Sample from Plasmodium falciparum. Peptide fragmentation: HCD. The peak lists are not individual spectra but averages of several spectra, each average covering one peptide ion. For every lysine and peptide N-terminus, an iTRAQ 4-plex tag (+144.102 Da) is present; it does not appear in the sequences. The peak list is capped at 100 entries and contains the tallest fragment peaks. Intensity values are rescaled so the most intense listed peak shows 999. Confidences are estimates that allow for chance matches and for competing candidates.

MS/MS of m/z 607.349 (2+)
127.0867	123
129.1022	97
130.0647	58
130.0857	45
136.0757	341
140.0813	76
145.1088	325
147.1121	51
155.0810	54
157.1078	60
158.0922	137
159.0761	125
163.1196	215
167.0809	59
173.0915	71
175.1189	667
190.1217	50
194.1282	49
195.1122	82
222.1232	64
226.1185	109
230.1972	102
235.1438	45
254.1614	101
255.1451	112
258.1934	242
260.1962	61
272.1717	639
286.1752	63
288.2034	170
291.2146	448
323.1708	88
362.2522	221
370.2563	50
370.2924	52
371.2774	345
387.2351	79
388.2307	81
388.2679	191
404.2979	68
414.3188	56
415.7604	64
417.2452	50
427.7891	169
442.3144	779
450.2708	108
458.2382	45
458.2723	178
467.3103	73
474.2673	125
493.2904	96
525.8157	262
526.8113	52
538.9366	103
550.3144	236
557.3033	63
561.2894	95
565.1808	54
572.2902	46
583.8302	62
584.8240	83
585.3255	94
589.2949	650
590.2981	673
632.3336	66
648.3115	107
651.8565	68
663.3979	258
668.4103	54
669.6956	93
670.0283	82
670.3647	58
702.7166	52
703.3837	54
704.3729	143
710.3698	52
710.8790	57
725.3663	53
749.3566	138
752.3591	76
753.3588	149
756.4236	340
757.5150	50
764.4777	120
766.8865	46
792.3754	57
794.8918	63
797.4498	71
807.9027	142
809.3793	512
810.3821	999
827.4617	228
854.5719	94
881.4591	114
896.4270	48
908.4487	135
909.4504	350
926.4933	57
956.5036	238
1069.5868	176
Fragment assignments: 175.1189 -> y1, 288.2034 -> y2, 417.2452 -> y3, 756.4236 -> y6, 827.4617 -> y7, 956.5036 -> y8, 258.1934 -> b1, 387.2351 -> b2, 458.2723 -> b3, 668.4103 -> b5, 797.4498 -> b6, 926.4933 -> b7, 157.1078 -> y1-H2O, 158.0922 -> y1-NH3, 230.1972 -> a1, 145.1088 -> cleaved tag
Candidate sequences:
* LEAPLEELR: 99%
Chemical formula: C51[13C]3H92N13[15N]O17 | Calculated monoisotopic mass: 1212.6836 Da | Bond coverage: 7 of 8 | Order not shown by the fragments: P4-L5